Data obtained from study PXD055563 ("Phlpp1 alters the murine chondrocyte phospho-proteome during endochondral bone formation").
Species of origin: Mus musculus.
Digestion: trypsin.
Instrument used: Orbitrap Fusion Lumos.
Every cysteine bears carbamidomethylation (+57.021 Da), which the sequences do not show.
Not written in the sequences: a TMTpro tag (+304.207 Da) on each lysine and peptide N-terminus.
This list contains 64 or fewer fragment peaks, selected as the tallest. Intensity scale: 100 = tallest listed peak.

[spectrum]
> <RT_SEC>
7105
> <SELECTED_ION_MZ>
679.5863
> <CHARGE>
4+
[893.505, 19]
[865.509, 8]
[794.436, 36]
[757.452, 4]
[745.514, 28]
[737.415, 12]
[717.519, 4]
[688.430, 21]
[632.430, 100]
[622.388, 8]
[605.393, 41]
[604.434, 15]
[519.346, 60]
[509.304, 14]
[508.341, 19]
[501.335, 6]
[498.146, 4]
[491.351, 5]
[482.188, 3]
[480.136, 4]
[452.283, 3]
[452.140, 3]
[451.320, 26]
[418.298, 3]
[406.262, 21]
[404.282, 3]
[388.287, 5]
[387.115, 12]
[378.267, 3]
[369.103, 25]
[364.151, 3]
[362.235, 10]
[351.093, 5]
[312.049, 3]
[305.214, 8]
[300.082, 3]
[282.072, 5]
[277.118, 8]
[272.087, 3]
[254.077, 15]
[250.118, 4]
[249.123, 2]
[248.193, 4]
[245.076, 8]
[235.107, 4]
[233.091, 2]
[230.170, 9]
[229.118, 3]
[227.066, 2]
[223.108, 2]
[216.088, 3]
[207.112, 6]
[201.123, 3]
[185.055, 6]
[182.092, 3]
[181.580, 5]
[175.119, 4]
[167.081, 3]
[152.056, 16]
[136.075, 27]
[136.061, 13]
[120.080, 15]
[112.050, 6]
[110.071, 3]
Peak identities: 451.32 y1; 508.34 y2; 605.39 y3; 362.24 b1; 509.30 b2; 622.39 b3; 737.42 b4; 794.44 b5; 893.51 b6; 688.43 y4-H3PO4; 865.51 a6; 364.15 internal SFE; 120.08 Imm-F; 136.08 Imm-Y; 305.21 intact tag
Rank 1: GFLDGVYSFEYYPST[Phospho]PGK (prob. 75%); GFLDGVYS[Phospho]FEYYPSTPGK (prob. 5%); GFLDGVYSFEYYPS[Phospho]TPGK (prob. 5%)
Source protein: Filamin-B (Flnb, Q80X90)
Location: 505-522
Protein's organism: Mus musculus
Precursor neutral mass: 2714.316 Da